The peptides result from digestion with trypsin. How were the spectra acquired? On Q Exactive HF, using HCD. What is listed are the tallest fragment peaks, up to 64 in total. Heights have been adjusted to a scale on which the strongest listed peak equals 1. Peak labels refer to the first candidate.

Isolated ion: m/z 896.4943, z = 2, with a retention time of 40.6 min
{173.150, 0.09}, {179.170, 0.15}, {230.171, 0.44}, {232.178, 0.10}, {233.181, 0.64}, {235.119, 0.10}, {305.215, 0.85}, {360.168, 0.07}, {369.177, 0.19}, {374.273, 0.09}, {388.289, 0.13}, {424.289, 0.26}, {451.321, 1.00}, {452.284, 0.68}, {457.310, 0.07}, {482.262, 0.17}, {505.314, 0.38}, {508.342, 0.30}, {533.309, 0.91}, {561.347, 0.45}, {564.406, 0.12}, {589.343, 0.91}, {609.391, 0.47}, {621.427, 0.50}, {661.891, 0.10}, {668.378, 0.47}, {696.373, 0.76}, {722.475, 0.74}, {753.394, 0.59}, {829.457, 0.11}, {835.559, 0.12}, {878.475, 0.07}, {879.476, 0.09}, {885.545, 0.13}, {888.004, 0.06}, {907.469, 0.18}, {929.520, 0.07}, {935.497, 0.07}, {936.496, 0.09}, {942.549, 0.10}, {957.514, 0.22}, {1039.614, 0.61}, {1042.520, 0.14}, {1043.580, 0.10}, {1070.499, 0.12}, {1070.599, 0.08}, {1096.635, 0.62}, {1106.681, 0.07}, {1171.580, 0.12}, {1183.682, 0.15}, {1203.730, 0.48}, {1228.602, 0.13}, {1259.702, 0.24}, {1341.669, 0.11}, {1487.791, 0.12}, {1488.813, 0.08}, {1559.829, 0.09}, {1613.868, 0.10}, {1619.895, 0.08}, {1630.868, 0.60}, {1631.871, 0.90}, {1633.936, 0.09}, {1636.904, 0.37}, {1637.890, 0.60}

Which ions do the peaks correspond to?
451.321,y1 +K[TMTpro]
564.406,y2 +L
621.427,y3 +G
722.475,y4 +T
885.545,y5 +Y
1039.614,y7 +PG
1096.635,y8 +G
1259.702,y9 +Y
533.309,b2 +[TMTpro]-PM
696.373,b3 +Y
753.394,b4 +G
907.469,b6 +PG
1171.580,b8 +YT
1228.602,b9 +G
374.273,a1
505.314,a2
668.378,a3
879.476,a6
305.215,intact tag

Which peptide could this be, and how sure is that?
#1 [TMTpro]-PMYGPGYTGLK[TMTpro]: probable, 90%

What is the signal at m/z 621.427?
That's y3 at m/z 621.427, in other words the last 3 residues (GLK), charge 1+.

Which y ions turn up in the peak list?
y1, y2, y3, y4, y5, y7, y8 and y9.

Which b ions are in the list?
b2, b3, b4, b6, b8 and b9.